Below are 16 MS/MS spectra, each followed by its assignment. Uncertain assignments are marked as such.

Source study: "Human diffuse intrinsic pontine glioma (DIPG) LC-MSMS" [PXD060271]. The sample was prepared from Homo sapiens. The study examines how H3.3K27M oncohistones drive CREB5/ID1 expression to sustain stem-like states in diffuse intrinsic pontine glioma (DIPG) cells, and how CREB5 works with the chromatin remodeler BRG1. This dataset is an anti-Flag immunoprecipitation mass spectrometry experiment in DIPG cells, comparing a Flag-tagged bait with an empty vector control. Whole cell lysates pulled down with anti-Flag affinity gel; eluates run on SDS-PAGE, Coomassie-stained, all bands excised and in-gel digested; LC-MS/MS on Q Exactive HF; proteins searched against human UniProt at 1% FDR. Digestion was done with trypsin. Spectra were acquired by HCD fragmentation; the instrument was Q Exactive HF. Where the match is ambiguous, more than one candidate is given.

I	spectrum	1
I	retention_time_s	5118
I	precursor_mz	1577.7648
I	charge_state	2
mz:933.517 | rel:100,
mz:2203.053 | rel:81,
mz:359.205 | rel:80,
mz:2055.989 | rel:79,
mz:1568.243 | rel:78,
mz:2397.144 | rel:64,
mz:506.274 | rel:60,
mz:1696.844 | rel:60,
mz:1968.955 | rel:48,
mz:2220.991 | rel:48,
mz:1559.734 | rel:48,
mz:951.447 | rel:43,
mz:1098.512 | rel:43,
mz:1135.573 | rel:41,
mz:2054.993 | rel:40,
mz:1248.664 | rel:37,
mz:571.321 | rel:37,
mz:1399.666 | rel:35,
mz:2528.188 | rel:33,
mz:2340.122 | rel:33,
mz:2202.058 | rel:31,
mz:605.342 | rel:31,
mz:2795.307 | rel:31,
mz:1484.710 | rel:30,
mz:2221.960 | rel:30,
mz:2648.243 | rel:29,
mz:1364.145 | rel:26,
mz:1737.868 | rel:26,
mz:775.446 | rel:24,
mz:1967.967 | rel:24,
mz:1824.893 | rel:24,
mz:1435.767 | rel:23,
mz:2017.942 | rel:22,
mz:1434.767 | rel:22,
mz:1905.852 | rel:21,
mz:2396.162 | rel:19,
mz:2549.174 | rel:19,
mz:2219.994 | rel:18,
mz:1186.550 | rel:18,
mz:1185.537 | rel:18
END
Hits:
- GQGIAAQMGHFSGSSGN(deam)MSVLSDSAGIVFPSR picked at isotope +1, probability 0.90
Modifications: deamidation on N17; Formula: C133H209N39O46S2; Bond coverage: 19 of 31
Identified fragments:
m/z 359.205: y3
m/z 506.274: y4
m/z 605.342: y5
m/z 775.446: y7
m/z 933.517: y9
m/z 1135.573: y11
m/z 1248.664: y12
m/z 1434.767: y14
m/z 1737.868: y17
m/z 1824.893: y18
m/z 1968.955: y20
m/z 2055.989: y21
m/z 2203.053: y22
m/z 2340.122: y23
m/z 2397.144: y24
m/z 2528.188: y25
m/z 1364.145: y27^2+
m/z 1399.666: y28^2+
m/z 1484.710: y30^2+
m/z 951.447: b10
m/z 1098.512: b11
m/z 1185.537: b12
m/z 1905.852: b20
m/z 2220.991: b23
m/z 2549.174: b27
m/z 2648.243: b28
m/z 2795.307: b29
m/z 1568.243: precursor-H2O^2+
m/z 1186.550: b12 iso1
m/z 1435.767: y14 iso1

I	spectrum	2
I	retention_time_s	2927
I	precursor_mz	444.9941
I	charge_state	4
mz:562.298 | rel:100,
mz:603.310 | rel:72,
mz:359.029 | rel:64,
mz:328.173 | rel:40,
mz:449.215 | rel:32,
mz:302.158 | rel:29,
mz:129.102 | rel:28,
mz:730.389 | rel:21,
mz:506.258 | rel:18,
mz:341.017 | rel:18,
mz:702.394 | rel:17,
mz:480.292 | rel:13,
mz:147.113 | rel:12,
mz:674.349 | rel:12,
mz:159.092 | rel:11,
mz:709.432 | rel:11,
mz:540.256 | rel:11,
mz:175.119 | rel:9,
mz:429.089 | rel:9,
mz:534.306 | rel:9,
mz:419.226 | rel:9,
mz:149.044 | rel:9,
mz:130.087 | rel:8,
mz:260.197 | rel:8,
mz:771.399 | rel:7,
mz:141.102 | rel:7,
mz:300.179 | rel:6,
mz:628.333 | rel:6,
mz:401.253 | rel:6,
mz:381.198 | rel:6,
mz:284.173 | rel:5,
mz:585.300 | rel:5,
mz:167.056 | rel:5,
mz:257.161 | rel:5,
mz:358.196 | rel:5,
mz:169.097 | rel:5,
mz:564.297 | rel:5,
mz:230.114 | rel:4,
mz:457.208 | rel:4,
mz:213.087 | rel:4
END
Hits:
- (cam)-RNPDTQWITKPVHK, probability 0.70
- another sequence or form, probability 0.30
Identified fragments:
m/z 147.113: y1
m/z 284.173: y2
m/z 480.292: y4
m/z 709.432: y6
m/z 328.173: b2
m/z 540.256: b4
m/z 585.300: b9^2+
m/z 129.102: y1-H2O
m/z 130.087: y1-NH3
m/z 300.179: a2
m/z 159.092: imm(W)

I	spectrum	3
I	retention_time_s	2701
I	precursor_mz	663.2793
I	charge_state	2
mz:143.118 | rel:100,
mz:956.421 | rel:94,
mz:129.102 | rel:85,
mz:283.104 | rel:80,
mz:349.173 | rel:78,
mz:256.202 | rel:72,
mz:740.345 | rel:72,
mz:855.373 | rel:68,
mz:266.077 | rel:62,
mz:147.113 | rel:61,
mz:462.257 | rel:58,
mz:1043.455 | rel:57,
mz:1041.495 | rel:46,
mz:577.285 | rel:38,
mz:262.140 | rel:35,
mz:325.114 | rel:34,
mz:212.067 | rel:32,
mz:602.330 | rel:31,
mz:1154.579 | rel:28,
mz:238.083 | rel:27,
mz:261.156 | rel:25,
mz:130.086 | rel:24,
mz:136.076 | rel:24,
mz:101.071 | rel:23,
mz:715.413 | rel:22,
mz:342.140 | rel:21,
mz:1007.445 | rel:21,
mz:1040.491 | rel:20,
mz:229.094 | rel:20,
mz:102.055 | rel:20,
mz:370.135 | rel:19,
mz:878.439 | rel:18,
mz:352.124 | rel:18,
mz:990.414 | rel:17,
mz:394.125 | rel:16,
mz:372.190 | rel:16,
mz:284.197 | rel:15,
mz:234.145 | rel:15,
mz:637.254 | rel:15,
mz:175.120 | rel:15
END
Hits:
- N(-nh3)NASTDYDLSDK, probability 0.25
- NN(-nh3)ASTDYDLSDK, probability 0.25
- another sequence or form, probability 0.50
Identified fragments (top candidate):
m/z 147.113: y1
m/z 262.140: y2
m/z 349.173: y3
m/z 462.257: y4
m/z 577.285: y5
m/z 740.345: y6
m/z 855.373: y7
m/z 956.421: y8
m/z 1043.455: y9
m/z 212.067: b2
m/z 283.104: b3
m/z 370.135: b4
m/z 129.102: y1-H2O
m/z 130.086: y1-NH3
m/z 266.077: b3-NH3
m/z 352.124: b4-H2O
m/z 342.140: a4
m/z 394.125: internal DYD
m/z 136.076: imm(Y)

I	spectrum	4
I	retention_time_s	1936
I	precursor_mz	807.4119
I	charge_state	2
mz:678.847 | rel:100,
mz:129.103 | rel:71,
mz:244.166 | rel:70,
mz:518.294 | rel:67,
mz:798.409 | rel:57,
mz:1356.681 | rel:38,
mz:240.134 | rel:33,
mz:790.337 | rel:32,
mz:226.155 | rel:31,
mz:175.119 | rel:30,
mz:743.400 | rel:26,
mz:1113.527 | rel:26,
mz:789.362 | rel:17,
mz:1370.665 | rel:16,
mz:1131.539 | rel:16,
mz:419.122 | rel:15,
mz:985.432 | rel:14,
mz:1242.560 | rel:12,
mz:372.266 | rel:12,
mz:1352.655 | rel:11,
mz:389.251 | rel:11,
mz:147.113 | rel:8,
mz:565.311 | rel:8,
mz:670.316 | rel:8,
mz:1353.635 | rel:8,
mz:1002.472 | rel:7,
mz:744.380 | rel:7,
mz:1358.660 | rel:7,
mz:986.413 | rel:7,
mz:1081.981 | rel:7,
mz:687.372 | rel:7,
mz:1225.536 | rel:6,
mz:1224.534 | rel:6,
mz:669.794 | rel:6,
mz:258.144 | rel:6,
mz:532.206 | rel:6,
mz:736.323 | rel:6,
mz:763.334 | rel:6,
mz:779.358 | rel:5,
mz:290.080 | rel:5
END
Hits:
- EKPKEE(cam)EWEKPK, probability 0.25
- EKPKE(cam)EEWEKPK, probability 0.25
- EKPKEEE(cam)WEKPK, probability 0.20
- another sequence or form, probability 0.30
Identified fragments (top candidate):
m/z 147.113: y1
m/z 244.166: y2
m/z 372.266: y3
m/z 687.372: y5
m/z 1002.472: y7
m/z 1131.539: y8
m/z 1356.681: y10
m/z 678.847: y10^2+
m/z 258.144: b2
m/z 798.409: b6
m/z 1113.527: b8
m/z 1242.560: b9
m/z 1370.665: b10
m/z 129.103: y1-H2O
m/z 226.155: y2-H2O
m/z 240.134: b2-H2O
m/z 1224.534: b9-H2O
m/z 1225.536: b9-NH3
m/z 1352.655: b10-H2O
m/z 1353.635: b10-NH3

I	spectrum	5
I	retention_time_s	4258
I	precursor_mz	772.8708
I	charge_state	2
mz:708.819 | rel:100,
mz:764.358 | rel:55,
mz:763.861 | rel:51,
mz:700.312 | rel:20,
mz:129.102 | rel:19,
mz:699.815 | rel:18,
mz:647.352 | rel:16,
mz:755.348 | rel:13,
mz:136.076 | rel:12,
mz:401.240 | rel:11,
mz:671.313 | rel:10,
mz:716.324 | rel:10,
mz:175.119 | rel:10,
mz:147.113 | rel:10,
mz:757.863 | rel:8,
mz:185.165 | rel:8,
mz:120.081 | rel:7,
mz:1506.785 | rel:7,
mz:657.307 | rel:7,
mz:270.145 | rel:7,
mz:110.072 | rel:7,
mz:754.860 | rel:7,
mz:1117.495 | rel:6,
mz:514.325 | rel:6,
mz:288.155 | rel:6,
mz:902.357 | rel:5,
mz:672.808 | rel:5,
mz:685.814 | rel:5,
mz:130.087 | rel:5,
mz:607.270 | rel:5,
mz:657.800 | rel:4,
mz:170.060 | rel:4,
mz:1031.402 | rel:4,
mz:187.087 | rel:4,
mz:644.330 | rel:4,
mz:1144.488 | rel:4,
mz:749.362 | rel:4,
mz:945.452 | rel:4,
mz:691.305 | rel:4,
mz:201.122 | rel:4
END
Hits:
- ISSLLEEQFQQGK and a calcium ion in place of two protons (+37.947 Da), position not fixed by the fragments, probability 0.90
Identified fragments:
m/z 147.113: y1
m/z 902.357: y7
m/z 1031.402: y8
m/z 1144.488: y9
m/z 672.808: y11^2+
m/z 716.324: y12^2+
m/z 201.122: b2
m/z 288.155: b3
m/z 401.240: b4
m/z 514.325: b5
m/z 129.102: y1-H2O
m/z 130.087: y1-NH3
m/z 270.145: b3-H2O
m/z 763.861: precursor-H2O^2+
m/z 764.358: precursor-NH3^2+
m/z 120.081: imm(F)

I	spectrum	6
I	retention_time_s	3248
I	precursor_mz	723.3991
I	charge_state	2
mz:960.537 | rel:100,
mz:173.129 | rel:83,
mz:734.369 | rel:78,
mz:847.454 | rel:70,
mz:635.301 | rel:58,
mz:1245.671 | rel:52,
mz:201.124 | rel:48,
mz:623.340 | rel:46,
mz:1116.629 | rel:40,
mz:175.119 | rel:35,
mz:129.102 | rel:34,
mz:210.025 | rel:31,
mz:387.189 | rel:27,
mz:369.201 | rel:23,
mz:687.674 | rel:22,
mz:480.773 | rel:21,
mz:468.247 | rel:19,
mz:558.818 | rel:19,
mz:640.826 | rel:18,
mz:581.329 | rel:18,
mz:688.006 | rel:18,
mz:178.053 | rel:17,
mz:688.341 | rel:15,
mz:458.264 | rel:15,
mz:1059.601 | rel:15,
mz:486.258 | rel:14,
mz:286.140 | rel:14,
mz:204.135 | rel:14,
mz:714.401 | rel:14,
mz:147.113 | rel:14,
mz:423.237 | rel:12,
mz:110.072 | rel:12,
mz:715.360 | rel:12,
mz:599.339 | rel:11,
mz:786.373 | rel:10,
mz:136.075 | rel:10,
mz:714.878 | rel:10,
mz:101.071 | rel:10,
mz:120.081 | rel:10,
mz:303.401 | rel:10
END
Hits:
- TVEGVLIVHEH(cam)R, probability 0.70
- another sequence or form, probability 0.30
Identified fragments:
m/z 175.119: y1
m/z 369.201: y2
m/z 635.301: y4
m/z 734.369: y5
m/z 847.454: y6
m/z 960.537: y7
m/z 480.773: y7^2+
m/z 1059.601: y8
m/z 1116.629: y9
m/z 558.818: y9^2+
m/z 1245.671: y10
m/z 623.340: y10^2+
m/z 201.124: b2
m/z 387.189: b4
m/z 486.258: b5
m/z 599.339: b6
m/z 468.247: b5-H2O
m/z 581.329: b6-H2O
m/z 173.129: a2
m/z 458.264: a5
m/z 714.878: precursor-NH3^2+
m/z 286.140: internal VEG
m/z 110.072: imm(H)

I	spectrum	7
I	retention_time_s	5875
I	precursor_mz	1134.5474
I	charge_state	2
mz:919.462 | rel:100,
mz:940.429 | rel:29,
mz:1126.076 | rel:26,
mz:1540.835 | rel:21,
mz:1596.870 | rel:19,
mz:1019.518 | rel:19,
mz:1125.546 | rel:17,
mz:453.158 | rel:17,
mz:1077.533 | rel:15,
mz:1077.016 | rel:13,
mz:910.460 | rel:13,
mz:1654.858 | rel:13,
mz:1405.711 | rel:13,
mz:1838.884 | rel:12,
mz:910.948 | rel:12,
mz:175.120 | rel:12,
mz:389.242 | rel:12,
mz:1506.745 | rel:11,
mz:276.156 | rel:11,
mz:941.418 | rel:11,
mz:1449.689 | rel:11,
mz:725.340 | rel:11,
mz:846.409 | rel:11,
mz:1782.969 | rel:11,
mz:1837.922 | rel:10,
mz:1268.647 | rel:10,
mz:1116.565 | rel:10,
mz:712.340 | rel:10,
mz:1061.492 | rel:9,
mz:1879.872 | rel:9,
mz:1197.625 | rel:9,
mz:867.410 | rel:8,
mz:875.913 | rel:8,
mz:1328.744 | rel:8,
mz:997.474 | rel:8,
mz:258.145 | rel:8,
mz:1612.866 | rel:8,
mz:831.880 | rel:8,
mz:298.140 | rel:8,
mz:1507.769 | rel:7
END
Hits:
- DSLDPSFTHAMQLLTAEIEK + a sodium ion in place of a proton (+21.982 Da) (site open), probability 0.90
Identified fragments:
m/z 276.156: y2
m/z 389.242: y3
m/z 712.340: y6
m/z 1197.625: y10
m/z 1268.647: y11
m/z 1405.711: y12
m/z 1506.745: y13
m/z 1837.922: y16
m/z 919.462: y16^2+
m/z 1077.016: y19^2+
m/z 1879.872: b17
m/z 940.429: b17^2+
m/z 1061.492: b19^2+
m/z 258.145: y2-H2O
m/z 910.460: y16-H2O^2+
m/z 910.948: y16-NH3^2+
m/z 298.140: b3-H2O
m/z 1125.546: precursor-H2O^2+

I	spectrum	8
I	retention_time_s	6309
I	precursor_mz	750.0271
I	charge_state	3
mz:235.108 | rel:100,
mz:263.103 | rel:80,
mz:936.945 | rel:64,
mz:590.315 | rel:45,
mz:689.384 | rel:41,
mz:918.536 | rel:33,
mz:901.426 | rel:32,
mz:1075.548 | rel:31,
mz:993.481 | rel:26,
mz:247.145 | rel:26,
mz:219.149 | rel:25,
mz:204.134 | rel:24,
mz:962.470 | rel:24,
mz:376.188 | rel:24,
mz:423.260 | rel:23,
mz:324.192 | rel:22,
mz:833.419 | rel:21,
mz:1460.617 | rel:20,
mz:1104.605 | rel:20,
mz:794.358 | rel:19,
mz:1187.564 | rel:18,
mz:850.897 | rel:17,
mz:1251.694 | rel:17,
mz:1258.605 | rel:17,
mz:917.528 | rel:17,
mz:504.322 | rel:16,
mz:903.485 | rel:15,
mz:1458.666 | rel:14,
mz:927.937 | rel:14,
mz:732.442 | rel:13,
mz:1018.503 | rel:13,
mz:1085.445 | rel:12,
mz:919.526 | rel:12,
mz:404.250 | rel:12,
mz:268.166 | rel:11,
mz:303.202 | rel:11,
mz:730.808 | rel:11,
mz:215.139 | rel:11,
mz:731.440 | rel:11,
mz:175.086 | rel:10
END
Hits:
- DFIATLEAEAFDDVVGETVGK with a sodium ion in place of a proton (+21.982 Da) (unlocalised), probability 0.90
Identified fragments:
m/z 204.134: y2
m/z 303.202: y3
m/z 404.250: y4
m/z 590.315: y6
m/z 689.384: y7
m/z 903.485: y9
m/z 1187.564: y11
m/z 1258.605: y12
m/z 1458.666: y14
m/z 794.358: y15^2+
m/z 850.897: y16^2+
m/z 901.426: y17^2+
m/z 936.945: y18^2+
m/z 993.481: y19^2+
m/z 263.103: b2
m/z 376.188: b3
m/z 1460.617: b13
m/z 927.937: y18-H2O^2+
m/z 235.108: a2
m/z 215.139: internal TL

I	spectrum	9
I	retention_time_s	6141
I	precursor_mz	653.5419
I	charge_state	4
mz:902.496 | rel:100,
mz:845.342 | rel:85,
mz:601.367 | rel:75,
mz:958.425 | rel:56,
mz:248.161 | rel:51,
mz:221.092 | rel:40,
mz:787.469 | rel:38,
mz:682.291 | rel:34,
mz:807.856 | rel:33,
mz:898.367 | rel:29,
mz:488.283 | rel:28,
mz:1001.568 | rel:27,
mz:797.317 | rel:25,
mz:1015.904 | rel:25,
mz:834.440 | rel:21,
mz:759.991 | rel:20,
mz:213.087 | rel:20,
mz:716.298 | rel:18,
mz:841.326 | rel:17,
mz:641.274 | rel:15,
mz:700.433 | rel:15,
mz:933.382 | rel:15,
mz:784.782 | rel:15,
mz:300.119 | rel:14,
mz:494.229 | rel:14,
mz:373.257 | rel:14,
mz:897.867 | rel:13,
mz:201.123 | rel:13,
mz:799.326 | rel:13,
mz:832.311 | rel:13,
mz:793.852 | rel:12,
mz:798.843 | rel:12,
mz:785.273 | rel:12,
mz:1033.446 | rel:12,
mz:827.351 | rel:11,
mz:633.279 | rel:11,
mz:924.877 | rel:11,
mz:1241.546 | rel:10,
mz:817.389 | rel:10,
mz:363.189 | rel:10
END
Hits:
- YGLPDSLAILSEMGEVTDGMMDTK with a potassium ion in place of a proton (+37.956 Da); the site is not settled, probability 0.90
Identified fragments:
m/z 248.161: y2
m/z 363.189: y3
m/z 494.229: y4
m/z 682.291: y6
m/z 797.317: y7
m/z 898.367: y8
m/z 784.782: y14^2+
m/z 841.326: y15^2+
m/z 897.867: y16^2+
m/z 933.382: y17^2+
m/z 1033.446: y19^2+
m/z 221.092: b2
m/z 633.279: b6
m/z 832.311: y15-H2O^2+
m/z 924.877: y17-NH3^2+
m/z 300.119: internal PDS

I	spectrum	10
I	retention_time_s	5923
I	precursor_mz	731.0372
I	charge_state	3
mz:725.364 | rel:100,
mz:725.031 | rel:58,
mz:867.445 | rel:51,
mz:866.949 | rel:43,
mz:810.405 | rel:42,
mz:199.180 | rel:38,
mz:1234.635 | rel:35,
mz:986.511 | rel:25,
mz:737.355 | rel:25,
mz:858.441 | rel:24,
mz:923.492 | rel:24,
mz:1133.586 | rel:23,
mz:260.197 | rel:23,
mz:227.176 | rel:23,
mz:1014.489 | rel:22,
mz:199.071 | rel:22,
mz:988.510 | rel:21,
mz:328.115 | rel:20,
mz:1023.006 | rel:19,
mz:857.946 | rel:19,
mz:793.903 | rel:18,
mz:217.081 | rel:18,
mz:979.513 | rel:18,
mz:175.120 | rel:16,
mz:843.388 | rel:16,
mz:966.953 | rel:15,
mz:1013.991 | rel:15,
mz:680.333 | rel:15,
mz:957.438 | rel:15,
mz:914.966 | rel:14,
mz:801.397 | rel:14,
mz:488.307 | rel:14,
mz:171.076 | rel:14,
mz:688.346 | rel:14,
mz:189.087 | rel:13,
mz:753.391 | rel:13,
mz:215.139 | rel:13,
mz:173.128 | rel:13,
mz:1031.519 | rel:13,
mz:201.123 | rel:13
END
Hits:
- ESEIIDFFLGASLKDEVLK, carrying a potassium ion in place of a proton (+37.956 Da) at an undetermined site, probability 0.40
- another sequence or form, probability 0.60
Identified fragments:
m/z 260.197: y2
m/z 488.307: y4
m/z 810.405: y14^2+
m/z 866.949: y15^2+
m/z 923.492: y16^2+
m/z 1031.519: y18^2+
m/z 217.081: b2
m/z 1023.006: b18^2+
m/z 801.397: y14-H2O^2+
m/z 857.946: y15-H2O^2+
m/z 858.441: y15-NH3^2+
m/z 199.071: b2-H2O
m/z 328.115: b3-H2O
m/z 843.388: b15-H2O^2+
m/z 1013.991: b18-H2O^2+
m/z 1014.489: b18-NH3^2+
m/z 189.087: a2
m/z 725.031: precursor-H2O^3+
m/z 725.364: precursor-NH3^3+
m/z 173.128: internal SL-CO
m/z 199.180: internal II-CO
m/z 201.123: internal SL
m/z 227.176: internal II
m/z 867.445: y15^2+ iso1

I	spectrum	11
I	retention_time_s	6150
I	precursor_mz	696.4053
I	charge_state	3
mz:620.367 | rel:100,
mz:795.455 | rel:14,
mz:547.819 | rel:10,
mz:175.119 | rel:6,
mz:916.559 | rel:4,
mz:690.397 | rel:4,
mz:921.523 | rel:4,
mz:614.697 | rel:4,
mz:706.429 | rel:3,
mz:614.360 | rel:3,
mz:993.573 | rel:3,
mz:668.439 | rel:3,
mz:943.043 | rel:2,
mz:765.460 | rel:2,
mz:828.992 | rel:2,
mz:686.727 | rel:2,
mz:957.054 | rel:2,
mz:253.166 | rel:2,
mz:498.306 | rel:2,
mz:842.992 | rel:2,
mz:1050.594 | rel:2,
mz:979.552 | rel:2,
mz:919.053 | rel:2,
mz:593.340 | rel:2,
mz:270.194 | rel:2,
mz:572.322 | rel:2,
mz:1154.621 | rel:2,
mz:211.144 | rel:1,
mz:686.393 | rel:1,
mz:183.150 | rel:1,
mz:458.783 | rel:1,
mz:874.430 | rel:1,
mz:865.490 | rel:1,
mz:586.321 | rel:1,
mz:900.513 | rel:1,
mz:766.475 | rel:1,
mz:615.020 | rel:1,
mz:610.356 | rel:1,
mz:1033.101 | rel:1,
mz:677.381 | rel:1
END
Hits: unassigned

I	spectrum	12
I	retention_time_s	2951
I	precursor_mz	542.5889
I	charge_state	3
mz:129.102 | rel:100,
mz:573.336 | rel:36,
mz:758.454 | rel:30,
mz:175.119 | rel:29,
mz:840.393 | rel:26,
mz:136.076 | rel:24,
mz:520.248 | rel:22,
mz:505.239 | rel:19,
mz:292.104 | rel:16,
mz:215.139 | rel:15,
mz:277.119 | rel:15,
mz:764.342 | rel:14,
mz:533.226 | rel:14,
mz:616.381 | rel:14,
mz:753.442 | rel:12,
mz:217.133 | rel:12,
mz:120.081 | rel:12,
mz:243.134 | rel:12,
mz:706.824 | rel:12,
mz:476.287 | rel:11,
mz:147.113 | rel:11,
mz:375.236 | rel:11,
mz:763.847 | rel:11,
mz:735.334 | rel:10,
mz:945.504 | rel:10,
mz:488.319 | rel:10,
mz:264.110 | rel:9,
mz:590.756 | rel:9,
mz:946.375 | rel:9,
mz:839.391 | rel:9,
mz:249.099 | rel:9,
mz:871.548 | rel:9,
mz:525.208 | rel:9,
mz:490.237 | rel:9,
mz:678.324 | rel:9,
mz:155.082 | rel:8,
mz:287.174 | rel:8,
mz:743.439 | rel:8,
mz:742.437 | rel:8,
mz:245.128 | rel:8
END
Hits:
- (cam)-VDNDENEHQLSLR, probability 0.20
- VDNDENE(cam)HQLSLR, probability 0.05
- VDNDE(cam)NEHQLSLR, probability 0.05
- another sequence or form, probability 0.70
Identified fragments (top candidate):
m/z 175.119: y1
m/z 375.236: y3
m/z 488.319: y4
m/z 616.381: y5
m/z 753.442: y6
m/z 735.334: y12^2+
m/z 129.102: a1

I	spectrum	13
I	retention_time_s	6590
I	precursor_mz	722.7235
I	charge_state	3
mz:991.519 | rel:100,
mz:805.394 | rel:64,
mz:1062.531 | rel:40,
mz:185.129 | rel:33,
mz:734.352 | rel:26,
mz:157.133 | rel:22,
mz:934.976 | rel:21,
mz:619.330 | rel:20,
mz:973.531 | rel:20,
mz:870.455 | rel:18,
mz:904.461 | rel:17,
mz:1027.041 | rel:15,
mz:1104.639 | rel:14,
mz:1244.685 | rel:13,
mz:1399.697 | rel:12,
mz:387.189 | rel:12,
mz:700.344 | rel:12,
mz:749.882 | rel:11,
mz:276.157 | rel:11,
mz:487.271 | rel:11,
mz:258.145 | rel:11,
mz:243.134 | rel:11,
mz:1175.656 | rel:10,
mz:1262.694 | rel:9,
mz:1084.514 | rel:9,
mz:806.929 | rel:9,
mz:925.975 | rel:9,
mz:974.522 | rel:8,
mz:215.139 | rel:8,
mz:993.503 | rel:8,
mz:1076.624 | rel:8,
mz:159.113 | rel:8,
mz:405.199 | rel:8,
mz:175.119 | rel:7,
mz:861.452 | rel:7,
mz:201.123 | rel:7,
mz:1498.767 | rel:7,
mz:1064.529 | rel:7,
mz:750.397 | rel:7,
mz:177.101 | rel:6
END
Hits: no peptide assigned

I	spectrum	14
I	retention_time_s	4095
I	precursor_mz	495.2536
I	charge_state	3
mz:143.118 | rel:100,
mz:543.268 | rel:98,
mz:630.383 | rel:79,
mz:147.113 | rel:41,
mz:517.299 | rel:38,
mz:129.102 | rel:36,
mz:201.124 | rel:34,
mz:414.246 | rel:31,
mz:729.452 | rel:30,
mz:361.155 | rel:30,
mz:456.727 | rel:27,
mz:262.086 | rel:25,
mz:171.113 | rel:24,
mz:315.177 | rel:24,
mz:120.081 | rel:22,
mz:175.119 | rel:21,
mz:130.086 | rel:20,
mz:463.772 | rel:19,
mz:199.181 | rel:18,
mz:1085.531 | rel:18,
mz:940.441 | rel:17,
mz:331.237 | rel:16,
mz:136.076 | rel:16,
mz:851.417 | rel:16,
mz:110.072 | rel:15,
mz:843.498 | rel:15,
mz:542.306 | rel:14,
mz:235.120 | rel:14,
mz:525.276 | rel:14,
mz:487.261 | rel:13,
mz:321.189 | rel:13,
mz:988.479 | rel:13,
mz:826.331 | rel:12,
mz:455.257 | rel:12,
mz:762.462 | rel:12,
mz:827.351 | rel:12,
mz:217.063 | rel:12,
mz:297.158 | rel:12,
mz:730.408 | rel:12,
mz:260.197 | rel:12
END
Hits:
- AVDIPHM(diox)DIEALK, probability 0.85
- another sequence or form, probability 0.15
Modifications: dioxidation on M7; Formula: C64H106N16O22S; Precursor mass error: +0.1 ppm; Bond coverage: 7 of 12
Identified fragments:
m/z 147.113: y1
m/z 260.197: y2
m/z 331.237: y3
m/z 851.417: y7
m/z 988.479: y8
m/z 1085.531: y9
m/z 543.268: y9^2+
m/z 171.113: b2
m/z 129.102: y1-H2O
m/z 130.086: y1-NH3
m/z 143.118: a2
m/z 110.072: imm(H)

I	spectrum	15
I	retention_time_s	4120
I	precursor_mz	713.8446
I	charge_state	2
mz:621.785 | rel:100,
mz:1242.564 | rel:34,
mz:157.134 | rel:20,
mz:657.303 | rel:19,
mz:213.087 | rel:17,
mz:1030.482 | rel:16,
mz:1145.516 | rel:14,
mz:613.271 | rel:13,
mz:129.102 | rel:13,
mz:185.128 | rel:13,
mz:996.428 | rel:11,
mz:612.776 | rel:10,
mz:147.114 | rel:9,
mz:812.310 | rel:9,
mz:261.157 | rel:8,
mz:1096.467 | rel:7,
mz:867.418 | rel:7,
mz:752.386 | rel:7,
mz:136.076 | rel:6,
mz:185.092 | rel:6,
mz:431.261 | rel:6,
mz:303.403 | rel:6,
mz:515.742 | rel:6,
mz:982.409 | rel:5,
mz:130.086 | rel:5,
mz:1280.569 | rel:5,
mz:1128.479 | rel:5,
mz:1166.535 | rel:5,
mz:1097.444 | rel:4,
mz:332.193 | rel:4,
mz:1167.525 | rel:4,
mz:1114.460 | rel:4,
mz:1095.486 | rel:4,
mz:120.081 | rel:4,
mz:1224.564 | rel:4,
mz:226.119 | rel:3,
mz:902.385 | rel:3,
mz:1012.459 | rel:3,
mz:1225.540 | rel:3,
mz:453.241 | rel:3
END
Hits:
- LAPDYDALDVANK with a sodium ion in place of a proton (+21.982 Da); the site is not settled, probability 0.90
Identified fragments:
m/z 147.114: y1
m/z 261.157: y2
m/z 332.193: y3
m/z 431.261: y4
m/z 752.386: y7
m/z 867.418: y8
m/z 1030.482: y9
m/z 515.742: y9^2+
m/z 1145.516: y10
m/z 1242.564: y11
m/z 621.785: y11^2+
m/z 657.303: y12^2+
m/z 185.128: b2
m/z 996.428: b9
m/z 1166.535: b11
m/z 1280.569: b12
m/z 129.102: y1-H2O
m/z 130.086: y1-NH3
m/z 1128.479: y10-NH3
m/z 1225.540: y11-NH3
m/z 612.776: y11-H2O^2+
m/z 613.271: y11-NH3^2+
m/z 157.134: a2
m/z 185.092: internal PD-CO
m/z 213.087: internal PD
m/z 136.076: imm(Y)

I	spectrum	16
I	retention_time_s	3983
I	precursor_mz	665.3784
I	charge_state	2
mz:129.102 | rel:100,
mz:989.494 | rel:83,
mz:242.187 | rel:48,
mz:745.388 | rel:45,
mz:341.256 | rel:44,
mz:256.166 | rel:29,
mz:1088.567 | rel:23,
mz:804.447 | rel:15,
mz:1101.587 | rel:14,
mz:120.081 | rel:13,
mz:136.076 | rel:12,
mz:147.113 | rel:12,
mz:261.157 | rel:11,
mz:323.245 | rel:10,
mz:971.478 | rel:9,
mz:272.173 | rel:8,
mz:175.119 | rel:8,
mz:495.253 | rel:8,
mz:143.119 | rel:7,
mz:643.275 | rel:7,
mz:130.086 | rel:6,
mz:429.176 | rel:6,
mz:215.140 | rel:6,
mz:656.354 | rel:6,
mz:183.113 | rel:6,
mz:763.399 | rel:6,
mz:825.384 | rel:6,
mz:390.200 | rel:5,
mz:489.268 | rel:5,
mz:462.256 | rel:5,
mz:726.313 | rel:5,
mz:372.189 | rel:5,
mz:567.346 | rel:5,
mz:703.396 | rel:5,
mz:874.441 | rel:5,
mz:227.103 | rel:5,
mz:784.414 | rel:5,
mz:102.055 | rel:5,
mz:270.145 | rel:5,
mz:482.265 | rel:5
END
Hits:
- LKVPEW(ox)VDTVK, probability 0.75
- another sequence or form, probability 0.25
Identified fragments:
m/z 147.113: y1
m/z 462.256: y4
m/z 763.399: y6
m/z 989.494: y8
m/z 495.253: y8^2+
m/z 1088.567: y9
m/z 242.187: b2
m/z 341.256: b3
m/z 567.346: b5
m/z 129.102: y1-H2O
m/z 130.086: y1-NH3
m/z 745.388: y6-H2O
m/z 971.478: y8-H2O
m/z 323.245: b3-H2O
m/z 227.103: internal PE
m/z 429.176: internal PEW(ox)
m/z 643.275: internal PEW(ox)VD
m/z 102.055: imm(E)